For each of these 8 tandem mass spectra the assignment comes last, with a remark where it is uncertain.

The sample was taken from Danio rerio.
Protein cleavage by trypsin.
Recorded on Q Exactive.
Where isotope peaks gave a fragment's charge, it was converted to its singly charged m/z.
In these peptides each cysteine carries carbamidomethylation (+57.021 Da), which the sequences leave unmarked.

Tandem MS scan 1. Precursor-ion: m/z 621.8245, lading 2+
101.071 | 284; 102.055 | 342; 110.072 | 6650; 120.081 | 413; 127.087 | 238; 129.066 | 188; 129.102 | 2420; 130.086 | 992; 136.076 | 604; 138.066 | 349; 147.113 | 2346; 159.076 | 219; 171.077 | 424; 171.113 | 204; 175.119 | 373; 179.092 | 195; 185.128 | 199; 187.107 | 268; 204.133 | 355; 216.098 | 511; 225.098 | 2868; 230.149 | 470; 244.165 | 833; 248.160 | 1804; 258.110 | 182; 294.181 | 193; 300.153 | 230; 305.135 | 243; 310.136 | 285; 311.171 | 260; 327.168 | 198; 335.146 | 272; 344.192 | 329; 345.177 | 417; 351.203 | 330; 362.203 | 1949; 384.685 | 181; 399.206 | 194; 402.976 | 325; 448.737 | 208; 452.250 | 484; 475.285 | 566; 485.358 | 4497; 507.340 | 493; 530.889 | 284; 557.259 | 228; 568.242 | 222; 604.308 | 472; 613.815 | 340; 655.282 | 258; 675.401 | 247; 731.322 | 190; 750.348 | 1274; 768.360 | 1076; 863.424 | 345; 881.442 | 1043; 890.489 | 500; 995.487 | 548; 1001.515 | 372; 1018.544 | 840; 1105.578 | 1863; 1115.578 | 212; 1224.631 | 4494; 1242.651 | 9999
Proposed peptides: no peptide assigned
Precursor neutral mass: 1241.634 Da

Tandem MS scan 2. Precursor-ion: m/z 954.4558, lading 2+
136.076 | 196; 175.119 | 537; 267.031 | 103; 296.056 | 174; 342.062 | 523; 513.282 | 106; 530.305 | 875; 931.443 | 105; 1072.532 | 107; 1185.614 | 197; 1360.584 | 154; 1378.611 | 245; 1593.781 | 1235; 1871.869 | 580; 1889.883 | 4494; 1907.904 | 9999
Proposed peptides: not identified
Precursor neutral mass: 1906.897 Da

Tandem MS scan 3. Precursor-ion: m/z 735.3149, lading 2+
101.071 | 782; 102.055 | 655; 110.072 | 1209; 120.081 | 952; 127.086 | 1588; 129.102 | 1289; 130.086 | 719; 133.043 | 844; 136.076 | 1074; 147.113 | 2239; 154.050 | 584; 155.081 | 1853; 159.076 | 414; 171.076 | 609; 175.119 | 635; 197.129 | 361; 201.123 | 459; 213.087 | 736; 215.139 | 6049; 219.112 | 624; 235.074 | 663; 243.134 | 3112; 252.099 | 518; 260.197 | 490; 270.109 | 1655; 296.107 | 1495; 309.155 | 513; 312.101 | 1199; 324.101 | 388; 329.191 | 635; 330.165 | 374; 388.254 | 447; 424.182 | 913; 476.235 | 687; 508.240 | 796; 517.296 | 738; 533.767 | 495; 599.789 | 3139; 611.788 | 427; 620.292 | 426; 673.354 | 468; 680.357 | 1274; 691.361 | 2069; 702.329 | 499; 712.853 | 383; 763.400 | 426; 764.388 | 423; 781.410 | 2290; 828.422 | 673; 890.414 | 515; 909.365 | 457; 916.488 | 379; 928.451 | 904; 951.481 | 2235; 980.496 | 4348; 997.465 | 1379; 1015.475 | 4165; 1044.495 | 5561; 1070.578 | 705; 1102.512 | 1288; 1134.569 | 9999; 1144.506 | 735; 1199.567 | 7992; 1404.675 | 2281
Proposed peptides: no confident match
Precursor neutral mass: 1468.615 Da

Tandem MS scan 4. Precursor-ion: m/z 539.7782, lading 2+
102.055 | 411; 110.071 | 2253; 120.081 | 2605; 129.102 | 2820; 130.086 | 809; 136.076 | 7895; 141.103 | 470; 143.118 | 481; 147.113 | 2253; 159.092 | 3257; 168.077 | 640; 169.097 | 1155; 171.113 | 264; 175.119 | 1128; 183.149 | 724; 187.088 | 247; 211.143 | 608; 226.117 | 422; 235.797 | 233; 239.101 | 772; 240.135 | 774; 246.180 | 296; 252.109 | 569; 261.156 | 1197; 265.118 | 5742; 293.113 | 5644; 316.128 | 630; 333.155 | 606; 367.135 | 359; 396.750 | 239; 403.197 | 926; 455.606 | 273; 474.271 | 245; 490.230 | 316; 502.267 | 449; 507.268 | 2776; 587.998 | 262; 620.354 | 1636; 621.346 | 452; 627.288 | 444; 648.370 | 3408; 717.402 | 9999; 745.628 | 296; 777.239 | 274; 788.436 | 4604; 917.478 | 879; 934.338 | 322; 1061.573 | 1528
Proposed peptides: unidentified
Precursor neutral mass: 1077.542 Da

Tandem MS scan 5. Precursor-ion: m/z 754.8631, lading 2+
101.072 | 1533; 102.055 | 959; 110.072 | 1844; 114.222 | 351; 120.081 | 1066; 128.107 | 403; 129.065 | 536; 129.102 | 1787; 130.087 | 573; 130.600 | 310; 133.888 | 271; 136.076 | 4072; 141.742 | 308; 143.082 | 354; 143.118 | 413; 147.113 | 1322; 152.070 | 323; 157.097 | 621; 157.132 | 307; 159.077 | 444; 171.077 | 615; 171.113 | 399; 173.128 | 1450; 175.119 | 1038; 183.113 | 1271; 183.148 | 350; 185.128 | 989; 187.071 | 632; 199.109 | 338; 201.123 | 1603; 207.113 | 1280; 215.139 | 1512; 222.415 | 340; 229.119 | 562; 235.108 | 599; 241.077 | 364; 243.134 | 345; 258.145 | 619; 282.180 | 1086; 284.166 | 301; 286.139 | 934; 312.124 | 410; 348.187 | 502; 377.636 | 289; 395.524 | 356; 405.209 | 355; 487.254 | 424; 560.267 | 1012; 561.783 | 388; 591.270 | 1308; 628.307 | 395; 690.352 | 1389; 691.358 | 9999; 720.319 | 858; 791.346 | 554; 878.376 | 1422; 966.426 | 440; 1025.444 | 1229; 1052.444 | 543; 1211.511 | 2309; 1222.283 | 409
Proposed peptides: unassigned
Precursor neutral mass: 1507.712 Da

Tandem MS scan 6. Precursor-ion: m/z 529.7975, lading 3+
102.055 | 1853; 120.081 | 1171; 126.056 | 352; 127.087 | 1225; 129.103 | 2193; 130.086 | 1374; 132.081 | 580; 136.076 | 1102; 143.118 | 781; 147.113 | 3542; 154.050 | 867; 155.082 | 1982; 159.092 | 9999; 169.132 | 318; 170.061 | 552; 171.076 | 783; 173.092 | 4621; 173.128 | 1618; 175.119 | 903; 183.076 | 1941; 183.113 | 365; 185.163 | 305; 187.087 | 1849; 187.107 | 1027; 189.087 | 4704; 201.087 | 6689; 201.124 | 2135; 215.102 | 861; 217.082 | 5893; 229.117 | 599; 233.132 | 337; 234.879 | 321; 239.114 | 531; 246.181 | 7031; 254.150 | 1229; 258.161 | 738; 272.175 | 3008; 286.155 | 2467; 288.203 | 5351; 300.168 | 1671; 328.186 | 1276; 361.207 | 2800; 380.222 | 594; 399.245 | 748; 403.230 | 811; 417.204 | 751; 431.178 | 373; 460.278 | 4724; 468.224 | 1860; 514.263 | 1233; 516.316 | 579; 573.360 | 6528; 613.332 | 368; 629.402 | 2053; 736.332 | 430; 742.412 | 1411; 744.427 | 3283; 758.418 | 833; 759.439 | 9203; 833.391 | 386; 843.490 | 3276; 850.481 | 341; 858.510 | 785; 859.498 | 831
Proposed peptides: none found
Precursor neutral mass: 1586.371 Da

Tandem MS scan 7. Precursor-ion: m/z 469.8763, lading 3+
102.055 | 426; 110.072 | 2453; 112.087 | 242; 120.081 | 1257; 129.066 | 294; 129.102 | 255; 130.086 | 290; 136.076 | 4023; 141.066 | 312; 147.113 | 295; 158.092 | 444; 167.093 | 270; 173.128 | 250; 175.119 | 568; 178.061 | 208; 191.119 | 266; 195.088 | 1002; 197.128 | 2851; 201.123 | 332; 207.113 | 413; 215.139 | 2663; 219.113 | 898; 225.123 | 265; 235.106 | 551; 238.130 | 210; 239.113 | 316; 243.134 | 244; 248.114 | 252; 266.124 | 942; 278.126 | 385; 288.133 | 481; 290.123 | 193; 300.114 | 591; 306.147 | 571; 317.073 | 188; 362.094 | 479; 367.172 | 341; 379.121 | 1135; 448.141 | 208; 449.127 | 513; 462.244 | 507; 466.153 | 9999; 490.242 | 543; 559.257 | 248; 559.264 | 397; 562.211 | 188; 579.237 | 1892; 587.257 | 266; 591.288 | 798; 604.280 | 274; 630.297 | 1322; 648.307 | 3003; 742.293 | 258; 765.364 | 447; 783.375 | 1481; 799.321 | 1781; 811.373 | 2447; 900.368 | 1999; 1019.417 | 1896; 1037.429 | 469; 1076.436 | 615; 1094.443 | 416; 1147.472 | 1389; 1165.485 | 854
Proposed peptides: none found
Precursor neutral mass: 1406.607 Da

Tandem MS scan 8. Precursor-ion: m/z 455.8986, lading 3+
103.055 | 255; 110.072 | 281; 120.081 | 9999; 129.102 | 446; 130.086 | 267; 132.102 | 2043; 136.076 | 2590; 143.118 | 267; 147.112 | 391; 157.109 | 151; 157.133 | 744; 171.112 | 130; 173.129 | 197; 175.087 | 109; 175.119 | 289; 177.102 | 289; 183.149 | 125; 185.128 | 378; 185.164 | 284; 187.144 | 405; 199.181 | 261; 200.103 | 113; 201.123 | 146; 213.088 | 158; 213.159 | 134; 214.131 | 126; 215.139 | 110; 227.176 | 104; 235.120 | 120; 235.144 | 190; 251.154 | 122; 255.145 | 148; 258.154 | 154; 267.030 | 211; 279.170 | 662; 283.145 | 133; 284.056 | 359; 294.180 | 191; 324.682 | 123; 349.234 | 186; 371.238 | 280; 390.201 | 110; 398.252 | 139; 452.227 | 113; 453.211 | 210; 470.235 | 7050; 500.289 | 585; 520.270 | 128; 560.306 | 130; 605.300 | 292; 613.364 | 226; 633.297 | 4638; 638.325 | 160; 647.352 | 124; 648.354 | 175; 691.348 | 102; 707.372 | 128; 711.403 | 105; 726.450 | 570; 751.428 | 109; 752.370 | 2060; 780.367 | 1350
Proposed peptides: not identified
Precursor neutral mass: 1364.674 Da